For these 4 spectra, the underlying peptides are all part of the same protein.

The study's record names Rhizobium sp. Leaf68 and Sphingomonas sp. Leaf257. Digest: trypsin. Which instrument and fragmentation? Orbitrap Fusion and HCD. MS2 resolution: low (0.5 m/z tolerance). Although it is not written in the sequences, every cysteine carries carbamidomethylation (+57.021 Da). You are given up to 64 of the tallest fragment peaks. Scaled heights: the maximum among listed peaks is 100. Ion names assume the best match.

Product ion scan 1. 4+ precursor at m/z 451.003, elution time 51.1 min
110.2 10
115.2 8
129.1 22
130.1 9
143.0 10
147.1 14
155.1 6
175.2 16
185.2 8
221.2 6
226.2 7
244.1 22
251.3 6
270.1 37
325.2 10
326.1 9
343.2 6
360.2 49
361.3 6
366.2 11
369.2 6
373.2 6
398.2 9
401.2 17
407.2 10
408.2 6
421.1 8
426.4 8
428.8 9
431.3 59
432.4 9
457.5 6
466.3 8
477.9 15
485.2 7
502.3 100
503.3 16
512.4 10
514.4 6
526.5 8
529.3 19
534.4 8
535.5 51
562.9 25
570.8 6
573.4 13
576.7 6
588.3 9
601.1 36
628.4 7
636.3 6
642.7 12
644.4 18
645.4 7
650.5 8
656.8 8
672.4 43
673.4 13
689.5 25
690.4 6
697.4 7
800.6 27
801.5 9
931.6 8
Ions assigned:
m/z 175.2: y1
m/z 360.2: y3
m/z 431.3: y4
m/z 502.3: y5
m/z 270.1: b2
m/z 369.2: b3
m/z 185.2: b3++
m/z 426.4: b4
m/z 573.4: b5
m/z 672.4: b6
m/z 800.6: b7
m/z 477.9: b9++
m/z 535.5: b10++
m/z 601.1: b11++
m/z 650.5: b12++
m/z 343.2: y3-NH3
m/z 485.2: y5-NH3
m/z 129.1: a1
m/z 644.4: a6
m/z 401.2: b11+++ or b7++
m/z 361.3: y3 13C
m/z 432.4: y4 13C
m/z 503.3: y5 13C
m/z 673.4: b6 13C
m/z 801.5: b7 13C
ID: RIVGFVKPGDMVAAGQR (confidence 99%)

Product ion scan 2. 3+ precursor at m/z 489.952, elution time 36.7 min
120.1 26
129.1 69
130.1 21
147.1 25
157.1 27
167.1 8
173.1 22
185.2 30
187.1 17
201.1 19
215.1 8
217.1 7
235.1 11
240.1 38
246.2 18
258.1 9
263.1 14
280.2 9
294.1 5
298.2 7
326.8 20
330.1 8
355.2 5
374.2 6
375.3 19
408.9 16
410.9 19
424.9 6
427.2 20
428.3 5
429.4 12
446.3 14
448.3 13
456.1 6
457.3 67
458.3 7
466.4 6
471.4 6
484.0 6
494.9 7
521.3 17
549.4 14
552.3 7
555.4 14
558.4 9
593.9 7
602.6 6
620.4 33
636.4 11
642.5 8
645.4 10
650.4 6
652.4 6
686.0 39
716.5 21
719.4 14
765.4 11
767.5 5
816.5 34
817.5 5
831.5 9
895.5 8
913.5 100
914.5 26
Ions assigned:
m/z 147.1: y1
m/z 246.2: y2
m/z 448.3: y4
m/z 549.4: y5
m/z 620.4: y6
m/z 719.4: y7
m/z 816.5: y8
m/z 408.9: y8++
m/z 913.5: y9
m/z 457.3: y9++
m/z 521.3: y10++
m/z 642.5: y12++
m/z 686.0: y13++
m/z 185.2: b2
m/z 298.2: b3
m/z 427.2: b4
m/z 555.4: b5
m/z 652.4: b6
m/z 326.8: b6++
m/z 375.3: b7++
m/z 424.9: b8++
m/z 129.1: y1-H2O
m/z 895.5: y9-H2O
m/z 167.1: b2-H2O
m/z 280.2: b3-H2O
m/z 831.5: b8-NH3
m/z 552.3: b11-H2O++
m/z 157.1: a2
m/z 484.0: precursor-H2O+++
m/z 428.3: b4 13C
m/z 817.5: y8 13C
m/z 914.5: y9 13C
ID: PSLEKPPVATTTVK (confidence 99%)

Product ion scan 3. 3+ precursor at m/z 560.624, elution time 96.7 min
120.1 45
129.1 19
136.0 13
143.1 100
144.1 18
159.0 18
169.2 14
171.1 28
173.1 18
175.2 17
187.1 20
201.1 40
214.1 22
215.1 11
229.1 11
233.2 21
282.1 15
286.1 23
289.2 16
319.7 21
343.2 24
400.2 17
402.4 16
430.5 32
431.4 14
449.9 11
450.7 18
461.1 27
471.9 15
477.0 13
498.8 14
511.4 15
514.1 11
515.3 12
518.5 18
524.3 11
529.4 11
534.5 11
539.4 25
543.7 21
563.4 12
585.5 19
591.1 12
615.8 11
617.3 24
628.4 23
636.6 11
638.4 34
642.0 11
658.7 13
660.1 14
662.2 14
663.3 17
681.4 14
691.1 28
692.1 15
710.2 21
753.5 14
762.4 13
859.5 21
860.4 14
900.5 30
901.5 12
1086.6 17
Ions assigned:
m/z 175.2: y1
m/z 289.2: y2
m/z 402.4: y3
m/z 539.4: y4
m/z 638.4: y5
m/z 319.7: y5++
m/z 900.5: y7
m/z 450.7: y7++
m/z 1086.6: y9
m/z 543.7: y9++
m/z 617.3: y10++
m/z 691.1: y11++
m/z 461.1: y11+++
m/z 498.8: y12+++
m/z 187.1: b2
m/z 681.4: b6
m/z 169.2: b2-H2O
m/z 663.3: b6-H2O
m/z 753.5: y6 or b13++
m/z 120.1: imm F
m/z 901.5: y7 13C
ID: VSIFM[+15.9949]SVFDVHINR (confidence 99%)

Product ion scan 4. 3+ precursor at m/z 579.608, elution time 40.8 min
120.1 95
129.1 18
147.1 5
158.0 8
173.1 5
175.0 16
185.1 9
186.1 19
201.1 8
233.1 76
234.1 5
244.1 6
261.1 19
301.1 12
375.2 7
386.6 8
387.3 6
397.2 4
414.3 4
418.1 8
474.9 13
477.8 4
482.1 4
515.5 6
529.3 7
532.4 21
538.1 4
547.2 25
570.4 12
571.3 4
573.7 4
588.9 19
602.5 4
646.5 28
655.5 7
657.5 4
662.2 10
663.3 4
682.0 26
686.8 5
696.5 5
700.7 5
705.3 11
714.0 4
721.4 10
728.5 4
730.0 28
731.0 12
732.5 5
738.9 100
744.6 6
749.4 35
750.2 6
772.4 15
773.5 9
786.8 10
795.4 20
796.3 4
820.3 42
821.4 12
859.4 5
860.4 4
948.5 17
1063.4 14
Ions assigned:
m/z 175.0: y1
m/z 418.1: y3
m/z 547.2: y4
m/z 662.2: y5
m/z 749.4: y6
m/z 820.3: y7
m/z 948.5: y8
m/z 474.9: y8++
m/z 1063.4: y9
m/z 532.4: y9++
m/z 588.9: y10++
m/z 646.5: y11++
m/z 682.0: y12++
m/z 738.9: y13++
m/z 795.4: y14++
m/z 261.1: b2
m/z 375.2: b3
m/z 158.0: y1-NH3
m/z 730.0: y13-H2O++
m/z 233.1: a2
m/z 786.8: y14-NH3++ or y14-H2O++
m/z 120.1: imm F
m/z 663.3: y5 13C
m/z 750.2: y6 13C
m/z 821.4: y7 13C
ID: FLNADLDKASDENER (confidence 99%)

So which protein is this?
Phosphatidylserine decarboxylase proenzyme (psd, A0A7Y7UR26, Sphingomonas sanguinis).

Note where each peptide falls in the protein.
PSLEKPPVATTTVK (2-15), VSIFMSVFDVHINR (107-120), FLNADLDKASDENER (137-151), RIVGFVKPGDMVAAGQR (176-192).

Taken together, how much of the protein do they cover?
60 of 240 residues; coverage 25%.